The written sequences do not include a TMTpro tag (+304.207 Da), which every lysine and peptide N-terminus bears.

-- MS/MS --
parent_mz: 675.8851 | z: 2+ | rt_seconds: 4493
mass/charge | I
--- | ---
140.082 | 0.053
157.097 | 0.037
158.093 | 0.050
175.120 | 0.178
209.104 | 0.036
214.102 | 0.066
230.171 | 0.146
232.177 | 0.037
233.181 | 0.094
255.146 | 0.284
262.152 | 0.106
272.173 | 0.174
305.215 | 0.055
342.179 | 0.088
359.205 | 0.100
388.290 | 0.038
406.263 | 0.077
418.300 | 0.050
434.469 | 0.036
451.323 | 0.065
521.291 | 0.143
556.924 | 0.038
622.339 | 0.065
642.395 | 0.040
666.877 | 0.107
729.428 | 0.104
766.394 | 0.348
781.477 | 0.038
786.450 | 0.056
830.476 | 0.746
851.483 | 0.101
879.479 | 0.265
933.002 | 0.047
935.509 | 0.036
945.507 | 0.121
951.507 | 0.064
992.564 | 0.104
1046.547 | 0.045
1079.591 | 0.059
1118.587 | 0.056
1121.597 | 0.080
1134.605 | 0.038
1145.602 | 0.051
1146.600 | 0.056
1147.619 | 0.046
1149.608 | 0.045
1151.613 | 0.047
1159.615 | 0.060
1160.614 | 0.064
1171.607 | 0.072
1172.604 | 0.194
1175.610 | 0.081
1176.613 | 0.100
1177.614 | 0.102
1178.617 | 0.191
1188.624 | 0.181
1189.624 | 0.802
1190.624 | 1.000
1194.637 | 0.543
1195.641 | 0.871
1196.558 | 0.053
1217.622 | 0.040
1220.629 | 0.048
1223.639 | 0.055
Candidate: TDTSGLLSPR
Assignment confidence: 99%
Mods: only the fixed ones | Chemical formula: C51[13C]7H100N14[15N]2O20 | Mass error: +6.0 ppm | Share of listed intensity explained: 35% | Bonds covered: 9 of 9 | Residues the ladder does not order: none
Marked peaks: y1-NH3+ = 158.093, y1+ = 175.120, y2-NH3+ = 255.146, y2+ = 272.173, whole tag = 305.215, y3-NH3+ = 342.179, y3+ = 359.205, b1+ = 406.263, b2+ = 521.291, b3+ = 622.339, y6+ = 642.395, prec-H2O++ = 666.877, y7+ = 729.428, b5+ = 766.394, y8+ = 830.476, a6+ = 851.483, b6+ = 879.479, y9+ = 945.507, b7+ = 992.564, b8+ = 1079.591

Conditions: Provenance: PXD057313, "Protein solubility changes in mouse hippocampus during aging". Taxonomy: Mus musculus. Conditions of this sample: run type: fraction series; material: hippocampus; fraction: 40. Enzymatic digestion was performed using trypsin. Instrument: Orbitrap Exploris 480 (fragmentation by HCD).